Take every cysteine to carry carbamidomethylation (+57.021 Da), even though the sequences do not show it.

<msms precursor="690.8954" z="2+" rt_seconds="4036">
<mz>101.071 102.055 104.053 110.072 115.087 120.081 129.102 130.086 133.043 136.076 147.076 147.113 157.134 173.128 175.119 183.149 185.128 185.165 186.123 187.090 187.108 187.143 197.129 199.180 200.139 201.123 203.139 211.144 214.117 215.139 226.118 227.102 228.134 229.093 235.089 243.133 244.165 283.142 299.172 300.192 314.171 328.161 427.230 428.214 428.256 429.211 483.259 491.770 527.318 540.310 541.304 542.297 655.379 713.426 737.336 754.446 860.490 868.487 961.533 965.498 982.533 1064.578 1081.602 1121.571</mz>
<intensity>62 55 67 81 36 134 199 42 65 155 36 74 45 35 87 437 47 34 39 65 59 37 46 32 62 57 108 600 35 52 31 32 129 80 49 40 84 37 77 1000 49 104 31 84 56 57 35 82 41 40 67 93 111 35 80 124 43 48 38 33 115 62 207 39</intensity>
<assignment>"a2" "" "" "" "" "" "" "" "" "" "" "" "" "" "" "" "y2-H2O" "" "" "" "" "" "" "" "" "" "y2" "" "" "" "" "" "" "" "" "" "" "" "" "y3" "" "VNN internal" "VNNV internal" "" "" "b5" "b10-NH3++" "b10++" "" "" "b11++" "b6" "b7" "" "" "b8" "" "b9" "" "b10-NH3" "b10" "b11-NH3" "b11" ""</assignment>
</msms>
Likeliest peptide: AGKGDILVNNVPLA (confidence 99%)
PTMs: none | Monoisotopic mass: 1379.7773 Da | Precursor error: -0.7 ppm | Intensity explained: 39% | Bond coverage: 8 of 13 | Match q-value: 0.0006 | From protein: Ribosomal protein S16 (GL50803_004652, A8BKC6) | Taxon: Giardia intestinalis | Measured neutral mass: 1379.776 Da | Cleavage: one end was not made by the enzyme

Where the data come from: The material is from Giardia lamblia ATCC 50803. Sample conditions: material: trophozoite cells; medium: TYI-S-33; strain: WB-C6; genotype: parental, metronidazole sensitive. enzyme=trypsin. Acquisition: HCD on Q Exactive Plus.